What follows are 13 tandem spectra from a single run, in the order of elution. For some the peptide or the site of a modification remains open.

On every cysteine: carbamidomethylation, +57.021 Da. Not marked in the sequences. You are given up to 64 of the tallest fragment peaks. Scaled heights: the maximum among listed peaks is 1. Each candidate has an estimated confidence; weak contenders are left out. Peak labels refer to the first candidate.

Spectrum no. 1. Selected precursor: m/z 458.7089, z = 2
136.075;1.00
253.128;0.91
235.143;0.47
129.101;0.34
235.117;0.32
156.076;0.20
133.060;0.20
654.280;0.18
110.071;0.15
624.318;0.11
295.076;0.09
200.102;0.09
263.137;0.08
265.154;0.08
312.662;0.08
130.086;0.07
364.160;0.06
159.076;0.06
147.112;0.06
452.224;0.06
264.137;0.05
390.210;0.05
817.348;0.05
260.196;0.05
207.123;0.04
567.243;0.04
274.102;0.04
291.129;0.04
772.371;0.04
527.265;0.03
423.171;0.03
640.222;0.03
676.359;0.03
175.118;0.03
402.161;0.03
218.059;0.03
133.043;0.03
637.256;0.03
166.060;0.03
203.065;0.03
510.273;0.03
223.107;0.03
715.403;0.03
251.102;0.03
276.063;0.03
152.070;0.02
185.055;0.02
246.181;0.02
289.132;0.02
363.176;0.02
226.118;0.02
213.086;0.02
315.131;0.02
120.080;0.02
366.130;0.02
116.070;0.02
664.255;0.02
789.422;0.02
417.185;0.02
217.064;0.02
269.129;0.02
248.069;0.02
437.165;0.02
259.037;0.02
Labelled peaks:
110.07	H immonium
136.08	Y immonium
156.08	y1
185.06	int(SD-18)
200.10	int(AQ)
203.07	int(SD)
223.11	int(YS-28)
226.12	int(QP)
235.12	y2-18
235.14	a2
251.10	int(YS)
253.13	y2
263.14	b2
274.10	int(SDA)
363.18	y3-18
364.16	y3-17
366.13	int(YSD)
402.16	int(SDAQ)
437.17	int(YSDA)
452.22	y4
567.24	y5
637.26	y6-17
654.28	y6
817.35	y7
Rank 1: VYSDAQPH [99%]
PTMs: none | Elemental formula: C40H57N11O14 | Cleavages seen: 6 of 7 | Order not fixed by the main ion series: A5-Q6

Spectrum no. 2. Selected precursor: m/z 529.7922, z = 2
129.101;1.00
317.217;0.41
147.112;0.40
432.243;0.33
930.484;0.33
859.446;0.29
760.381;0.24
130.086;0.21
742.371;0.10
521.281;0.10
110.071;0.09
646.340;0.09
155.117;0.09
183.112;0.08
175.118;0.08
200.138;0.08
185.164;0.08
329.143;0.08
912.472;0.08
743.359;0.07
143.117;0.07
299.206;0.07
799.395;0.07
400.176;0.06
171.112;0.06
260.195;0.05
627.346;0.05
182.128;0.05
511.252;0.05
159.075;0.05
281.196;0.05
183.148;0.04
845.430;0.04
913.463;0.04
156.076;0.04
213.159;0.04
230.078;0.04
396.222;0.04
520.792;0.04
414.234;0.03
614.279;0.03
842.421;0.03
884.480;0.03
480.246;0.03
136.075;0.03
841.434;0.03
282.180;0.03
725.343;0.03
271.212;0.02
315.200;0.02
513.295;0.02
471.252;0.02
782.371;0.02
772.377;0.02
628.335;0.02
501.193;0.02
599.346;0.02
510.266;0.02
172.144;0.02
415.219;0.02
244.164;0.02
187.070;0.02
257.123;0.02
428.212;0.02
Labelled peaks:
129.10	y1-18
130.09	y1-17
143.12	int(AV-28)
147.11	y1
171.11	int(AV)
172.14	a2
182.13	b2-18
183.11	b2-17
200.14	b2
230.08	int(ND)
260.20	y2
271.21	a3
281.20	b3-18
282.18	b3-17
299.21	b3
317.22	y3
329.14	int(VND)
396.22	b4-17
414.23	y4-18
415.22	y4-17
428.21	int(VNDV)
432.24	y4
510.27	b5-18
511.25	b5-17
520.79	precursor-18^2
521.28	precursor-17^2
599.35	a6
627.35	b6
646.34	y6
725.34	b7-17
742.37	b7
743.36	y7-17
760.38	y7
782.37	b8-17
799.40	b8
841.43	y8-18
842.42	y8-17
859.45	y8
884.48	a9
912.47	b9
913.46	y9-17
930.48	y9
Rank 1: KAVNDVN(deam)GLK [99%]
PTMs: deamidation on N7 | Elemental formula: C45H79N13O16 | Cleavages seen: 8 of 9 | Order not fixed by the main ion series: D5-V6

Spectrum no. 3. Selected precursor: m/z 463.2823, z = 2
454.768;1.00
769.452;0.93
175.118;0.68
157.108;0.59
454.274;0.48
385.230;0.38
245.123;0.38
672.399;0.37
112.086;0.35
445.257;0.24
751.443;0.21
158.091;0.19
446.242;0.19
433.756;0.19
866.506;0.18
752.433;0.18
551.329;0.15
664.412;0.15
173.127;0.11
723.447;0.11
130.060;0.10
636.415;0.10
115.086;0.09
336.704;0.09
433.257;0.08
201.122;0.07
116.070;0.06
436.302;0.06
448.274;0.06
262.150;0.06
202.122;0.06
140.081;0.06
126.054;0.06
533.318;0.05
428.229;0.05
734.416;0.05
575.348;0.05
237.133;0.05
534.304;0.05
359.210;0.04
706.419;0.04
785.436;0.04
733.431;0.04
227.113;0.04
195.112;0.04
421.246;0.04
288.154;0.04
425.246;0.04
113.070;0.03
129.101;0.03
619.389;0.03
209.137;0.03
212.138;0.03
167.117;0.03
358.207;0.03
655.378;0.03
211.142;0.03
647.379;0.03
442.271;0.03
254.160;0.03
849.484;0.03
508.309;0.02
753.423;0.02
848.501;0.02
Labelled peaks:
112.09	R-17 immonium
157.11	y1-18
158.09	y1-17
167.12	int(PP-28)
173.13	int(LS-28)
175.12	y1
195.11	int(PP)
201.12	int(LS)
211.14	int(PL)
237.13	b2-17
245.12	y2-17
254.16	b2
262.15	y2
288.15	int(SLS)
336.70	y6^2
358.21	y3-17
385.23	y7^2
454.27	precursor-18^2
454.77	precursor-17^2
508.31	int(PPLSL)
533.32	b5-18
534.30	b5-17
551.33	b5
575.35	y5
636.42	a6
647.38	b6-17
655.38	y6-17
664.41	b6
672.40	y6
723.45	a7
733.43	b7-18
734.42	b7-17
751.44	b7
752.43	y7-17
769.45	y7
Rank 1: RPPLSLSR [90%]
PTMs: none | Elemental formula: C40H72N14O11 | Cleavages seen: 6 of 7 | Order not fixed by the main ion series: L4-S5

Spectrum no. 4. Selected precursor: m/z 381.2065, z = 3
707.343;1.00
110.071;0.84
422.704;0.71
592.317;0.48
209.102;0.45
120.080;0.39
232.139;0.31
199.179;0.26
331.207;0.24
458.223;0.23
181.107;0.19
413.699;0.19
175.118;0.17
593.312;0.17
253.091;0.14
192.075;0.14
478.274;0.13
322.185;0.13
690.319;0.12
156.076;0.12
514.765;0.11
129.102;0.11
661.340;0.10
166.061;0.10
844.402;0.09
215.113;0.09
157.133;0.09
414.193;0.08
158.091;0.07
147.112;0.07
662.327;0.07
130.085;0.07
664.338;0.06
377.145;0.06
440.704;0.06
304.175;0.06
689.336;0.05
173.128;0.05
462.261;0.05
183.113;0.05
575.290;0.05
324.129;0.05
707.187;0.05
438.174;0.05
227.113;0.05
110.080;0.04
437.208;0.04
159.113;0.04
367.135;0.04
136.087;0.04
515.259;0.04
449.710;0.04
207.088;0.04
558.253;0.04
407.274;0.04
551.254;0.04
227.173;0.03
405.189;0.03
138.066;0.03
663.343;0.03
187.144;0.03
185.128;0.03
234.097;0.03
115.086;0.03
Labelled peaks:
110.07	H immonium
120.08	F immonium
157.13	int(LA-28)
158.09	y1-17
175.12	y1
181.11	int(AH-28)
185.13	int(LA)
199.18	a2
209.10	int(AH)
215.11	y2-17
227.17	b2
232.14	y2
253.09	int(HN(deam))
322.19	int(LAH)
324.13	int(AHN(deam))
331.21	y3
367.14	int(HN(deam)N)
377.15	int(N(deam)NF)
414.19	y7-17^2
422.70	y7^2
437.21	int(LAHN(deam))
438.17	int(AHN(deam)N)
449.71	y8-17^2
458.22	y8^2
478.27	y4
514.77	y9^2
575.29	y5-17
592.32	y5
664.34	b6
690.32	y6-17
707.34	y6
844.40	y7
Rank 1: ILAHN(deam)NFVGR [95%]; or ILAHNN(deam)FVGR [5%]
Too few site-determining ions to place the modification firmly.
PTMs: deamidation on N5 | Elemental formula: C51H80N16O14 | Cleavages seen: 9 of 9 | Order not fixed by the main ion series: none

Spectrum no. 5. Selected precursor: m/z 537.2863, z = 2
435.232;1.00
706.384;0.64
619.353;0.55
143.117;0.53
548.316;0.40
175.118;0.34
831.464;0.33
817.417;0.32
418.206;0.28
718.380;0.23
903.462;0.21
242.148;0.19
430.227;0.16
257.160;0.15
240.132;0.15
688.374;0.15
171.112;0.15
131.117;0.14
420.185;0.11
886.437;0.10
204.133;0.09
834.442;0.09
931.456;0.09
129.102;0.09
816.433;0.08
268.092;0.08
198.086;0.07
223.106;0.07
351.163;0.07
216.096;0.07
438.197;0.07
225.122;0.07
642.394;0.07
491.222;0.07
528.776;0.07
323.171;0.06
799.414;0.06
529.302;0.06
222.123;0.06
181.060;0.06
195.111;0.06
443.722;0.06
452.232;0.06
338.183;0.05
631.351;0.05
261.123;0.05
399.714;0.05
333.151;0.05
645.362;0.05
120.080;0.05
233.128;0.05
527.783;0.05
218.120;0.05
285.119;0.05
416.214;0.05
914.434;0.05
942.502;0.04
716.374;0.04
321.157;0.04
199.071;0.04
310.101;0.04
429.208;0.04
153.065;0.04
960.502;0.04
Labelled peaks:
143.12	a2
171.11	b2
175.12	y1
198.09	int(S(-h2o)Q)
216.10	int(QS)
222.12	b3-18
233.13	int(PY-28)
240.13	b3
261.12	int(PY)
285.12	int(S(-h2o)QS)
321.16	y2-17
338.18	y2
351.16	b4-17
418.21	y3-17
435.23	y3
438.20	b5-17
443.72	y8-17^2
452.23	y8^2
528.78	precursor-17^2
548.32	y4
619.35	y5
688.37	y6-18
706.38	y6
718.38	b8-18
816.43	y7-18
817.42	y7-17
834.44	y7
886.44	y8-17
903.46	y8
Rank 1: GLS(-h2o)QSALPYR [90%]
PTMs: dehydration on S3 | Elemental formula: C48H76N14O14 | Cleavages seen: 8 of 9 | Order not fixed by the main ion series: G1-L2

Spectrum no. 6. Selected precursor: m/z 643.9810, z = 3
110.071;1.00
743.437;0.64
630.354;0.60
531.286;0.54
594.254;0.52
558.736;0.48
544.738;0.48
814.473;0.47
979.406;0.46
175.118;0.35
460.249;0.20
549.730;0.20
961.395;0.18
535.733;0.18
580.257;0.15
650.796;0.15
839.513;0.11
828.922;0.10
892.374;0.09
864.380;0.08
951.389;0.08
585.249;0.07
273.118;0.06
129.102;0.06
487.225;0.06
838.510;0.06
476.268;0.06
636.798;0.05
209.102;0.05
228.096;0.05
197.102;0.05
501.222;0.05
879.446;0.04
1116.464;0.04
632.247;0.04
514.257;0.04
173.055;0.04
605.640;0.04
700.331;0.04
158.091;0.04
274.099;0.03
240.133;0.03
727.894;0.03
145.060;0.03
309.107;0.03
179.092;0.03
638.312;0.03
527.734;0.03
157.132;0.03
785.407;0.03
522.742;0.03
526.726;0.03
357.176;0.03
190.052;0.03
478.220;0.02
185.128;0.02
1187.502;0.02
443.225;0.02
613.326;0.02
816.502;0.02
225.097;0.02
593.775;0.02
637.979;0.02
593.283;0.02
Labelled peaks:
110.07	H immonium
145.06	a2
157.13	int(AL-28)
158.09	y1-17
173.06	b2
175.12	y1
185.13	int(AL)
197.10	int(SH-28)
209.10	int(HA)
225.10	int(SH)
273.12	y2-17
274.10	b3
357.18	int(AGID)
443.23	y4-17
460.25	y4
476.27	y9^2
514.26	y5-17
531.29	y5
549.73	b10-18^2
558.74	b10^2
585.25	b11-18^2
594.25	b11^2
605.64	y17^3
613.33	y6-17
630.35	y6
637.98	precursor-18^3
638.31	precursor-17^3
650.80	b12^2
700.33	b13^2
727.89	y13^2
743.44	y7
785.41	y14^2
814.47	y8
828.92	y15^2
864.38	a8
879.45	y16^2
892.37	b8
961.40	b9-18
979.41	b9
1116.46	b10
1187.50	b11
Rank 1: DGTSDRPYSHALVAGIDR [99%]
PTMs: none | Elemental formula: C81H128N26O29 | Cleavages seen: 13 of 17 | Order not fixed by the main ion series: R6-Y8, G15-D17

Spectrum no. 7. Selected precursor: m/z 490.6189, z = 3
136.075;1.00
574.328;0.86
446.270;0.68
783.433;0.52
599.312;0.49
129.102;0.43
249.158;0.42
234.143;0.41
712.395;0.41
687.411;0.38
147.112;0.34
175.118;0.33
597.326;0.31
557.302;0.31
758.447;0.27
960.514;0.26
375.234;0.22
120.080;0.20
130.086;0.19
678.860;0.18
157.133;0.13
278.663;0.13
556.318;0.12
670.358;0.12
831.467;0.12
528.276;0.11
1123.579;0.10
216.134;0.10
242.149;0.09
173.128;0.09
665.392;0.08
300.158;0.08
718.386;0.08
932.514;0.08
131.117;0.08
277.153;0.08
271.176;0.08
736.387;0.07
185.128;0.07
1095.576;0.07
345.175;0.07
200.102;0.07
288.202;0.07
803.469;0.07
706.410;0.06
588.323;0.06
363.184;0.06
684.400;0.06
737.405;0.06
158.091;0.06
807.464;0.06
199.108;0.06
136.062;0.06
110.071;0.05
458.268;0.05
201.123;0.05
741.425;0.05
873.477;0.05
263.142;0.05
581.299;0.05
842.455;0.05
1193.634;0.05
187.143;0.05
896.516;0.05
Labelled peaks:
157.13	int(AL-28)
158.09	y1-17
173.13	int(SL-28)
175.12	y1
185.13	int(AL)
200.10	int(AQ)
201.12	int(SL)
242.15	int(LQ)
271.18	y2-17
278.66	y5-18^2
288.20	y2
300.16	b6^2
375.23	y3
446.27	y4
528.28	b5
556.32	y5-18
557.30	y5-17
574.33	y5
581.30	b6-18
599.31	b6
684.40	a7
687.41	y6
712.40	b7
741.43	y7-17
758.45	y7
783.43	b8
896.52	b9
Rank 1: KAQAEALALQASLR [99%]
PTMs: none | Elemental formula: C63H112N20O20 | Cleavages seen: 9 of 13 | Order not fixed by the main ion series: K1-E5

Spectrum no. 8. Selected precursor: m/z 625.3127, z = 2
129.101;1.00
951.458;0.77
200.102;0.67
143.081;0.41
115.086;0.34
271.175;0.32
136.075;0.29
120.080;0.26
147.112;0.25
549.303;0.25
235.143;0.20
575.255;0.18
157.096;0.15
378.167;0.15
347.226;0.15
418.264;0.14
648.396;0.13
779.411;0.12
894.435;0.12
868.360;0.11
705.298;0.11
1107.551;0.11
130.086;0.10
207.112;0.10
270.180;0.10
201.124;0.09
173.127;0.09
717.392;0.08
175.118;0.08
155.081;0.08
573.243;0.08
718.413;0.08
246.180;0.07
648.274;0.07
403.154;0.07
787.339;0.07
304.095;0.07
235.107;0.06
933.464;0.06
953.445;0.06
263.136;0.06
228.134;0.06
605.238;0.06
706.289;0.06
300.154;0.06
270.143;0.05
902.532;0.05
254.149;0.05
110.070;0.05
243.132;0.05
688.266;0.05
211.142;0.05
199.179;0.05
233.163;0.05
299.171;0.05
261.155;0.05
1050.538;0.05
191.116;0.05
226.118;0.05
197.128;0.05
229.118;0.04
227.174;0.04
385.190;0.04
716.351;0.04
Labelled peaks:
115.09	a2
129.10	y1-18
130.09	y1-17
143.08	b2
147.11	y1
157.10	int(GV)
173.13	int(TV-28)
200.10	b3
201.12	int(TV)
228.13	int(AGV)
246.18	y2
271.18	a4
299.17	b4
304.10	int(GDM)
347.23	y3
418.26	y4
549.30	y5
779.41	y7
894.44	y8
951.46	y9
1107.55	y11
Rank 1: AAGVGDMVMATVK [99%]
PTMs: none | Elemental formula: C52H92N14O17S2 | Cleavages seen: 10 of 12 | Order not fixed by the main ion series: M7-V8

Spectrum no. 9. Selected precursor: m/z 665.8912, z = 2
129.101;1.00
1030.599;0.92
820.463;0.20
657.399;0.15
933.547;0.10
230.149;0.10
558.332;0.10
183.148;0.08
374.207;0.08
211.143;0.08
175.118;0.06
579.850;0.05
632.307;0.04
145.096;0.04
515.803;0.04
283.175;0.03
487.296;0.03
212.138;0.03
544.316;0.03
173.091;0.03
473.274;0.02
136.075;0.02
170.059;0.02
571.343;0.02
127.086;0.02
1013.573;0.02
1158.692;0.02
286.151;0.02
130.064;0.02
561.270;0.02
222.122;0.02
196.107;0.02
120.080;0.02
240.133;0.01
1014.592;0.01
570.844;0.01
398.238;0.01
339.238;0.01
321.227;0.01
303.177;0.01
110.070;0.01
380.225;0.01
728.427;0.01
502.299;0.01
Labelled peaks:
136.08	Y immonium
145.10	a2
173.09	b2
175.12	y1
183.15	int(PL-28)
211.14	int(PL)
212.14	int(TK-18)
230.15	int(TK)
283.18	b3-18
286.15	y2-17
303.18	y2
339.24	int(KPL)
374.21	int(PLY)
380.23	b4-18
398.24	b4
473.27	int(PLYV)
487.30	y4
502.30	int(KPLY)
515.80	y9^2
558.33	y5
571.34	y10-17^2
579.85	y10^2
657.40	y6
820.46	y7
933.55	y8
1013.57	y9-17
1030.60	y9
1158.69	y10
Rank 1: ATKPLYVALAQR [99%]
PTMs: none | Elemental formula: C61H103N17O16 | Cleavages seen: 9 of 11 | Order not fixed by the main ion series: A1-T2, L9-A10

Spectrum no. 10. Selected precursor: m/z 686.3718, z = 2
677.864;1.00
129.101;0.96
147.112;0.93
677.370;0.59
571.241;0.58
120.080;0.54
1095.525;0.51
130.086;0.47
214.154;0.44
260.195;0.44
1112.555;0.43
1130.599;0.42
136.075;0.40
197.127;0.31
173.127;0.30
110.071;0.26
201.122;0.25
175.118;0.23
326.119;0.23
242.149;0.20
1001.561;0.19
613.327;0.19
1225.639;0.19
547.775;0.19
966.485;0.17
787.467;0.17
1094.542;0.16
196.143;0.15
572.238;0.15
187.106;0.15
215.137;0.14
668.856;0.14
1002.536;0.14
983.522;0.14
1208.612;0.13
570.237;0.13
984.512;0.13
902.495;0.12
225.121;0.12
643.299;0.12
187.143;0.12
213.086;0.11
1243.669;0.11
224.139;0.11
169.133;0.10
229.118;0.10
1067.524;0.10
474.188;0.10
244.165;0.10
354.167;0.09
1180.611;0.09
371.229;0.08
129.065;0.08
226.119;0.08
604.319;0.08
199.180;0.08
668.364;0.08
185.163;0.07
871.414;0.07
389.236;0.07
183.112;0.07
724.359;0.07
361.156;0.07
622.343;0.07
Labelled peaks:
129.10	y1-18
130.09	y1-17
147.11	y1
201.12	int(EV-28)
214.15	a2
224.14	b2-18
225.12	b2-17
229.12	int(EV)
242.15	b2
260.20	y2
354.17	b3-17
371.23	y3-18
389.24	y3
547.78	b9-18^2
604.32	b10-18^2
613.33	b10^2
622.34	y10^2
677.37	precursor-18^2
677.86	precursor-17^2
724.36	b6-17
787.47	y6
902.50	y7
966.49	b8-17
983.52	b8
1001.56	y8
1094.54	b9-18
1095.53	b9-17
1112.56	b9
1130.60	y9
1208.61	b10-17
1225.64	b10
1243.67	y10
Rank 1: QLEVDRLEELK [99%]
PTMs: none | Elemental formula: C59H102N16O21 | Cleavages seen: 8 of 10 | Order not fixed by the main ion series: R6-E8

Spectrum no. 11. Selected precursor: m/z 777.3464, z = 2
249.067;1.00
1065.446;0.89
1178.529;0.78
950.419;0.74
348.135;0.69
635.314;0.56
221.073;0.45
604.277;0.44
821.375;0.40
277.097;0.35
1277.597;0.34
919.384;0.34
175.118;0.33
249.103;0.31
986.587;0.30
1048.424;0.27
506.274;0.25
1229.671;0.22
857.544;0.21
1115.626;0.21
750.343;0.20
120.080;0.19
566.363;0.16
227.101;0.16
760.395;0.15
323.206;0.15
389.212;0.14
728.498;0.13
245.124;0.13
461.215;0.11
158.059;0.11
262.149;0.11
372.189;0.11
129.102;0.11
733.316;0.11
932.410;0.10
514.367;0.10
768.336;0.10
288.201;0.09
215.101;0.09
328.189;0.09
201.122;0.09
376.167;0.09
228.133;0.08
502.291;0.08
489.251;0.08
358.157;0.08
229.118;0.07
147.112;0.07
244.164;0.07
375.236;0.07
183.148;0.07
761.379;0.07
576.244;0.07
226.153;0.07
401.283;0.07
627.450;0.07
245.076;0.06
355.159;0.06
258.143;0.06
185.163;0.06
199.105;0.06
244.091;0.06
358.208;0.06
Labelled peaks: none made
Rank 1: unassigned

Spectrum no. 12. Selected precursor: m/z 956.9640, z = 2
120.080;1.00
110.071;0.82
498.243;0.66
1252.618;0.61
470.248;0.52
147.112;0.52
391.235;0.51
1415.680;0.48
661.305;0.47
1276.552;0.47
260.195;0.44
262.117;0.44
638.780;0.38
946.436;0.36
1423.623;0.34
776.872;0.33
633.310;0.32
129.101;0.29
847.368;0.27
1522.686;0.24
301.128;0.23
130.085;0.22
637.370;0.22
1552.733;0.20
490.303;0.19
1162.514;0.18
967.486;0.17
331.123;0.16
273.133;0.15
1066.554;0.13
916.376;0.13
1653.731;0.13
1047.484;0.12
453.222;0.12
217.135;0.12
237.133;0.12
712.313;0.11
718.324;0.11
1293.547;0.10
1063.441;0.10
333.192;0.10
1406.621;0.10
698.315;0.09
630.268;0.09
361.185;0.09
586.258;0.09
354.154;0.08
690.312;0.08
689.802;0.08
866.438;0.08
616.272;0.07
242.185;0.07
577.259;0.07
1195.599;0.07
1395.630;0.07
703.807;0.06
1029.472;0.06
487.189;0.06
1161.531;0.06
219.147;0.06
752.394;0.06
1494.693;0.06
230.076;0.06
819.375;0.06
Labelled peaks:
110.07	H immonium
120.08	F immonium
129.10	y1-18
130.09	y1-17
147.11	y1
230.08	int(ND)
237.13	int(VH)
242.19	y2-18
260.20	y2
262.12	b3
273.13	int(HY-28)
301.13	int(HY)
331.12	int(TND)
333.19	a4
361.19	b4
391.24	y3
470.25	a5
487.19	int(HYGE)
490.30	y4
498.24	b5
630.27	b12-17^2
633.31	a6
637.37	y5
638.78	b12^2
661.31	b6
703.81	b13-17^2
712.31	b13^2
718.32	b7
752.39	y6
776.87	y13^2
819.38	a8
847.37	b8
866.44	y7
946.44	b9
967.49	y8
1029.47	b10-18
1047.48	b10
1066.55	y9
1161.53	b11
1195.60	y10
1252.62	y11
1276.55	b12
1395.63	a13
1415.68	y12
1423.62	b13
1494.69	a14
1522.69	b14
1552.73	y13
1653.73	b15
Rank 1: GGFVHYGEVTNDFVMLK [99%]
PTMs: none | Elemental formula: C88H129N21O25S | Cleavages seen: 14 of 16 | Order not fixed by the main ion series: G1-F3

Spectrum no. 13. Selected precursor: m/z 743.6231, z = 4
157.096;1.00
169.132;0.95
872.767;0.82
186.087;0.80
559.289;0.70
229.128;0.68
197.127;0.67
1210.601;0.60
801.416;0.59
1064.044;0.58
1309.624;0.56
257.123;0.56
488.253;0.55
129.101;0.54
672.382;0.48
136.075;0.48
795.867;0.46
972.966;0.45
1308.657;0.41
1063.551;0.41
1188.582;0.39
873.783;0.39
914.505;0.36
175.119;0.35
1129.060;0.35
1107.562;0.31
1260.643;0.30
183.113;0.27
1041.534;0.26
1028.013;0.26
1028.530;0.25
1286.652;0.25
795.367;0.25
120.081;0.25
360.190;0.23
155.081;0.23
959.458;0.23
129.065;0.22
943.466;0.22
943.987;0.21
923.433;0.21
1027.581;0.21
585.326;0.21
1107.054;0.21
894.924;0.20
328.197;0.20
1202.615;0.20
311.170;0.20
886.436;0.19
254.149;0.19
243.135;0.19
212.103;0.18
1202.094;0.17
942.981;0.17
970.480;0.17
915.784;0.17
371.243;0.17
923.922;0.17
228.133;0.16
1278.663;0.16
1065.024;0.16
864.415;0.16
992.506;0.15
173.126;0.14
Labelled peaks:
129.07	int(GA)
129.10	a2
136.08	Y immonium
157.10	b2
169.13	int(PV-28)
175.12	y1
186.09	int(NA)
197.13	int(PV)
228.13	b3
229.13	y2-17
243.14	int(LE)
257.12	int(NAA)
360.19	int(PVY)
488.25	y5
559.29	y6
672.38	y7
801.42	y8
886.44	y16^2
914.51	y9
942.98	y17^2
970.48	b11-18
992.51	y18^2
1027.58	y10
1028.01	y19^2
1063.55	y20^2
1064.04	y20^2 iso1
1129.06	y21^2
1202.09	y22-17^2
1210.60	y22^2
1308.66	y24^2
Rank 1: VGAGAPVYMAAVLEYLTAEILELAGNAAR with a calcium ion in place of two protons (+37.947 Da); the site is not settled [90%]

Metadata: Sample organism: Homo sapiens. The study looks for interaction partners that may mediate oncogenesis driven by the FGFR3-TACC3 fusion in lung cancer. FLAG immunoprecipitates from A549 cells expressing FGFR3 or one of two FGFR3-TACC3 fusion variants (FTS, FTL) were analysed by label-free quantitative proteomics. Sample conditions: strain: A549; material: cell lysate immunoprecipitate; extract: anti-FLAG immunoprecipitation. Digest: trypsin. The fragmentation method was HCD, and the measurements were made on Orbitrap Exploris 480.